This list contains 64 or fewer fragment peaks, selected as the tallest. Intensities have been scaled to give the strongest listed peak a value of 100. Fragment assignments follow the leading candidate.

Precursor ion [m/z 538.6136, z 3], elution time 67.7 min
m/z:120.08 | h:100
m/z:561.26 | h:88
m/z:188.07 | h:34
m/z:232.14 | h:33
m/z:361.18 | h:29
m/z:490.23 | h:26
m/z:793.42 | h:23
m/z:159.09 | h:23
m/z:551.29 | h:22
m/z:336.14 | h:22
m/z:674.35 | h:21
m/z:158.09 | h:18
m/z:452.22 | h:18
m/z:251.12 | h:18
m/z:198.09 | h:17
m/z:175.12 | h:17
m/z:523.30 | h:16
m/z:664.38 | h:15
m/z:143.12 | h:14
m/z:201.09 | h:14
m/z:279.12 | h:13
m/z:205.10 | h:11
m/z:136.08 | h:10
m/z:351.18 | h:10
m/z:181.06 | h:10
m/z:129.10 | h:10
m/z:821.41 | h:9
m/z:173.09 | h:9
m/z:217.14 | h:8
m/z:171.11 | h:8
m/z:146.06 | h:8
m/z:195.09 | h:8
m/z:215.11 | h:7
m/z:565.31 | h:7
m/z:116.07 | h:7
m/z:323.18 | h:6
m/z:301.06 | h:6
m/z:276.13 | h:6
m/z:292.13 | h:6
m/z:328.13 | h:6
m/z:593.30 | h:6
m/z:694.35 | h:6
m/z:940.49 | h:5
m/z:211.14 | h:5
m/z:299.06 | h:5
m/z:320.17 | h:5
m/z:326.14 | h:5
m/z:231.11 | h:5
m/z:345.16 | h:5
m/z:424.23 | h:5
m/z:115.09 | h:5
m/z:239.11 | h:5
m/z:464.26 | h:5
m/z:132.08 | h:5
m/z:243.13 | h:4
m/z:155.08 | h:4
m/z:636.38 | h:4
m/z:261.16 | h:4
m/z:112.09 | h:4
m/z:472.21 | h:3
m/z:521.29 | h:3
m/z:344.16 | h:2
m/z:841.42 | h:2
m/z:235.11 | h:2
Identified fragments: y1 +R (175.12), y2 +G (232.14), y3 +E (361.18), y4 +E (490.23), y5 +A (561.26), y6 +I (674.35), y7 +F (821.41), b5 (452.22), b6 +V (551.29), b7 +L (664.38), b8 +E (793.42), b9 +F (940.49), y1-NH3 (158.09), y2-NH3 (215.11), y3-NH3 (344.16), y4-H2O (472.21), b3-H2O (320.17), a5 (424.23), a6 (523.30), a7 (636.38), internal AE-CO (173.09), internal HG (195.09), internal AE (201.09), internal TH (239.11), internal LE (243.13), internal FI (261.16), internal HGGV (351.18), imm. R-NH3 (112.09), imm. F (120.08)
First choice: VTHGGVLEFIAEEGR
P(correct): 99%
Not ruled out: none close
Molecular formula: C71H112N20O23
Intensity explained: 63%
Bond coverage: 10 of 14

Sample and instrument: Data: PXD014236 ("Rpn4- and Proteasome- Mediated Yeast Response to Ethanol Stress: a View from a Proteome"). The sample comes from Saccharomyces cerevisiae. Conditions of this sample: medium: YPD. The peptides result from digestion with trypsin. Tandem mass spectra were obtained on Q Exactive HF.